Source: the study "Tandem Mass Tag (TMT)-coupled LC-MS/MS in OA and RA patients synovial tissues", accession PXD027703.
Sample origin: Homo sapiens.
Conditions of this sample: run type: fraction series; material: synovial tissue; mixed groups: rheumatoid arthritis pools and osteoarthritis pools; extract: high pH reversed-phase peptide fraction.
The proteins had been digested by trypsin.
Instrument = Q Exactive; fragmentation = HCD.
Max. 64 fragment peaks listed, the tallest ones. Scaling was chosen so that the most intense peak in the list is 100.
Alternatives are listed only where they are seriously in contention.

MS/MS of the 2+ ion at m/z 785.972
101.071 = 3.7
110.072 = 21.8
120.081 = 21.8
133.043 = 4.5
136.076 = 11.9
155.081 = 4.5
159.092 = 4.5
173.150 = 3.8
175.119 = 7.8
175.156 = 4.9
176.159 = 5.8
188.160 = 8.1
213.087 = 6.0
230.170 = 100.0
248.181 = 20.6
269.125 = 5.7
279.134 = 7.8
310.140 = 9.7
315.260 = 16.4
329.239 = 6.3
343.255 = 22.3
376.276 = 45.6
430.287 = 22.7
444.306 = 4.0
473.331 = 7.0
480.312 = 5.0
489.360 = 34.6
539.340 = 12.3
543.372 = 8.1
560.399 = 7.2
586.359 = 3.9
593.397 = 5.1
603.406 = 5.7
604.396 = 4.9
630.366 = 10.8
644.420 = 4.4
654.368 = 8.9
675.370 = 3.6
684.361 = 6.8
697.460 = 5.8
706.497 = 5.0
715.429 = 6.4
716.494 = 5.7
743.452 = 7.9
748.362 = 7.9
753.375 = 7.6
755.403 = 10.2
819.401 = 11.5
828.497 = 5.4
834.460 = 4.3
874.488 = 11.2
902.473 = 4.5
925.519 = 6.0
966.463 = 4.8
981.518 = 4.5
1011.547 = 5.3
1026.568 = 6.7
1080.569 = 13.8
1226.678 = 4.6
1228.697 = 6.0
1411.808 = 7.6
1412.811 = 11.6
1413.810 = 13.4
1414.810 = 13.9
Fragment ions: {"y1 +K(+229.16)": 376.276, "y2 +L": 489.360, "y3 +A": 560.399, "y4 +H": 697.460, "y5 +M": 828.497, "y9": 1228.697, "b1 +(+229.16)-I": 343.255, "b2 +T": 444.306, "b4 +GE": 630.366, "b5 +I": 743.452, "b6 +M": 874.488, "b7 +H": 1011.547, "y3-17": 543.372, "a1": 315.260, "a3": 473.331, "immonium H": 110.072, "intact tag": 230.170}
Peptide call: (+229.16)-ITGEIMHALK(+229.16) (very strong)
Modifications: a TMT 6/10/11-plex tag on the N-terminus and a TMT 6/10/11-plex tag on K10
Calculated monoisotopic mass: 1569.9318 Da
Intensity explained: 46%
Bond coverage: 8 of 9
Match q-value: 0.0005
Source protein: PDZ and LIM domain protein 7 (PDLIM7, Q9NR12)
Position in protein: 348-357
Taxon: Homo sapiens
Observed mass: 1569.929 Da